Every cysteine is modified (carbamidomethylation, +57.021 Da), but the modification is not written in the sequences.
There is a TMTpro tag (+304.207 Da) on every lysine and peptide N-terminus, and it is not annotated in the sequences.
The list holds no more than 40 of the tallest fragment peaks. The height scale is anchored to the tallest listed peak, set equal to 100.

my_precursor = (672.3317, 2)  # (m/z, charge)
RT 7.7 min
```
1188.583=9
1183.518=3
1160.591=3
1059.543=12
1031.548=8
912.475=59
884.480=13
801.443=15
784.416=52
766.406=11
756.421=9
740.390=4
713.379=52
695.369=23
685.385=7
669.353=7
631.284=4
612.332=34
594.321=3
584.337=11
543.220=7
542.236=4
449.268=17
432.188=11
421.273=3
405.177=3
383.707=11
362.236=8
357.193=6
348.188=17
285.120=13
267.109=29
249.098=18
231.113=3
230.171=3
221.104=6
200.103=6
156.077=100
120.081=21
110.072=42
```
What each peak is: 156.077 [y1]; 912.475 [b6]; 784.416 [b5]; 713.379 [b4]; 110.072 [imm H]; 612.332 [b3]; 267.109 [y2-H2O]; 695.369 [b4-H2O]; 120.081 [imm F]; 449.268 [b2]; 884.480 [a6]; 285.120 [y2]; 1059.543 [b7]; 766.406 [b5-H2O]; 584.337 [a3]; 432.188 [y3]; 756.421 [a5]; 1188.583 [b8]; 362.236 [b1]; 1031.548 [a7]; 685.385 [a4]; 543.220 [y4-NH3]; 200.103 [internal AQ]; 631.284 [y5]; 542.236 [y4-H2O]; 405.177 [internal QFE]; 1160.591 [a8]; 421.273 [a2]; 594.321 [b3-H2O]
Call: GSYTAQFEH
How sure: almost certain
Molecular formula: C54[13C]7H87N13[15N]2O19
Theoretical neutral mass: 1342.6478 Da
Precursor error: +0.8 ppm
Share of listed intensity explained: 86%
Bonds covered: 8 of 8
Protein: Methionine aminopeptidase 2 (Metap2, O08663)
Protein positions: 452-460

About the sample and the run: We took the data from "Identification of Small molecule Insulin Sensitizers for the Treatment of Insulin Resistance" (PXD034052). Sample origin: Mus musculus. Conditions of this sample: multiplex: pooled TMTpro-16plex channels of mixed experimental conditions. Proteins were subjected to digestion with trypsin. Spectra were recorded on Orbitrap Eclipse using HCD fragmentation.